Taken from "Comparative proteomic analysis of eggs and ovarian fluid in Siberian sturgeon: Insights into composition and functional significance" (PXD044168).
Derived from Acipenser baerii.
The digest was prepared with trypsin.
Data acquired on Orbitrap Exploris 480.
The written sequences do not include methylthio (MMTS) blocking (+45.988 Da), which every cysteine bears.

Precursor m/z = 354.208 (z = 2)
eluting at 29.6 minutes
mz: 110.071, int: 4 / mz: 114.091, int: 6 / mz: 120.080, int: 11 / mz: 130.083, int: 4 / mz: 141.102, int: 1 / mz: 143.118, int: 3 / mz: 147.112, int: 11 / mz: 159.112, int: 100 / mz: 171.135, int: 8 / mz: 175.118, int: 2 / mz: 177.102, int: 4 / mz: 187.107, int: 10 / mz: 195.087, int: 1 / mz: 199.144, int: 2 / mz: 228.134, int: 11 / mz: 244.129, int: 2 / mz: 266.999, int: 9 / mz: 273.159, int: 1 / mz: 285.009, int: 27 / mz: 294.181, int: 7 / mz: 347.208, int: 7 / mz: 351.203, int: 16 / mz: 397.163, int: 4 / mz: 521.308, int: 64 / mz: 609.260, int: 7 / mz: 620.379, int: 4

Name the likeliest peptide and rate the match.
  SVGLGFK | almost certain, 99%

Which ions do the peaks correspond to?
F immonium: 120.08
y1: 147.11
a2: 159.11
b2: 187.11
GLG internal: 228.13
b3: 244.13
y2: 294.18
y3: 351.20
y5: 521.31
y6: 620.38